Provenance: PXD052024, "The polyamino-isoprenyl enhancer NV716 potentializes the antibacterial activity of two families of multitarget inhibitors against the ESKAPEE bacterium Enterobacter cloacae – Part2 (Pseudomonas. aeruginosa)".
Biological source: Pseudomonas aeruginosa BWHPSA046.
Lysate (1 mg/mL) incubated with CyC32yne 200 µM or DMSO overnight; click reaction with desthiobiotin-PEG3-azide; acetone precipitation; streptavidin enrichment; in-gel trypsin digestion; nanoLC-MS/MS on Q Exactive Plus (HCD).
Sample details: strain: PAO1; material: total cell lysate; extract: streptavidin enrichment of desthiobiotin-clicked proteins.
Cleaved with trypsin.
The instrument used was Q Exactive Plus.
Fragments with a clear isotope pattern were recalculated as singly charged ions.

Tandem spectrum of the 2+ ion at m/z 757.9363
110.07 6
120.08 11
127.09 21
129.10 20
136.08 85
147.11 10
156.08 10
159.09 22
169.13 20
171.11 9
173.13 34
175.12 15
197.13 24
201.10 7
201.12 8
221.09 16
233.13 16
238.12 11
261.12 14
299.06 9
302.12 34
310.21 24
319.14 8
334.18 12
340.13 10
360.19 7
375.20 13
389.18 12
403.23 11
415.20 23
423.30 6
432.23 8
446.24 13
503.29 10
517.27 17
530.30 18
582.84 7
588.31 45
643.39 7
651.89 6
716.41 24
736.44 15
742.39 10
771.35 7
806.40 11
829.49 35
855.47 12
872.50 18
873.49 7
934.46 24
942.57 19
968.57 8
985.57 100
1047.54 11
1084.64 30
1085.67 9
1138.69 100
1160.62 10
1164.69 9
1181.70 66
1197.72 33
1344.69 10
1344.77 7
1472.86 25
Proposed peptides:
- IGYPVLLK[+43.0058]AAAGGGGK	strong
PTMs: carbamylation on K8
Precursor mass error: -2.4 ppm
Bonds covered: 10 of 15
Measured neutral mass: 1513.858 Da
Order not shown by the fragments: I1-G2, L7-K8
Peak annotations: y1-H2O+ = 129.10, Y immonium = 136.08, y1+ = 147.11, internal PV-CO = 169.13, b2+ = 171.11, internal PV = 197.13, internal GY = 221.09, internal YP-CO = 233.13, internal YP = 261.12, internal PVL = 310.21, b3+ = 334.18, internal YPV = 360.19, y5+ = 375.20, internal PVLL = 423.30, y6+ = 446.24, y7+ = 517.27, b5+ = 530.30, y13-NH3++ = 582.84, y8+ = 588.31, y9-NH3+ = 742.39, y10-NH3+ = 855.47, y10+ = 872.50, y11-NH3+ = 968.57, y11+ = 985.57, y12+ = 1084.64, y13-NH3+ = 1164.69, y13+ = 1181.70, y14+ = 1344.77